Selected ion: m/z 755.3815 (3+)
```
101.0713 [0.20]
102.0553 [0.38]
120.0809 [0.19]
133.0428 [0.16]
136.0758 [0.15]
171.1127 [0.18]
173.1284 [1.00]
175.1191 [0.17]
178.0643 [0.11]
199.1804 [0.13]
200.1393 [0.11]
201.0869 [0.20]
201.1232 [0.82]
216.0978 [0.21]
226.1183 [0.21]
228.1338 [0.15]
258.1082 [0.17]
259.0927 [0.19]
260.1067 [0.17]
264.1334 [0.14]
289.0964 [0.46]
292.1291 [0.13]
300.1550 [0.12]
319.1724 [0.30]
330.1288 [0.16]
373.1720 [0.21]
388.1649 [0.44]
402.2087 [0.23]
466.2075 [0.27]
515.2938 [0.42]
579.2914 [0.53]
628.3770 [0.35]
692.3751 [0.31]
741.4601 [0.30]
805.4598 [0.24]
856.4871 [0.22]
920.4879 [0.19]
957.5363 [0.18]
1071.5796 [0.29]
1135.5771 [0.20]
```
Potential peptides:
  TVVC[+57.0215]QVAEEINTDLIIM[+15.9949]GSR	0.90
Modifications: carbamidomethylation on C4 and oxidation on M17
Calculated monoisotopic mass: 2263.1188 Da
Error: +1.7 ppm
Intensity explained: 71%
Measured neutral mass: 2263.123 Da
Order not shown by the fragments: T1-V2, V3-I10, N11-T12, G18-S19
Fragment annotation: 175.1191 is y1; 319.1724 is y3; 466.2075 is y4; 579.2914 is y5; 692.3751 is y6; 805.4598 is y7; 920.4879 is y8; 1135.5771 is y10; 201.1232 is b2; 402.2087 is y4-CH4SO; 515.2938 is y5-CH4SO; 628.3770 is y6-CH4SO; 741.4601 is y7-CH4SO; 856.4871 is y8-CH4SO; 957.5363 is y9-CH4SO; 1071.5796 is y10-CH4SO; 173.1284 is a2; 300.1550 is int. VAE; 330.1288 is int. AEE; 388.1649 is int. VC[+57.0215]Q; 101.0713 is imm. Q; 102.0553 is imm. E; 133.0428 is imm. C(cam)

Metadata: The material is from Synechococcus elongatus PCC 7942 = FACHB-805. Sample details: strain: PCC 7942; material: isolated thylakoid membranes; genotype: wild type; medium: BG11; treatment: growth light (40 µmol photons m-2 s-1); time: 14 days. The proteins had been digested by trypsin. Source instrument: Q Exactive.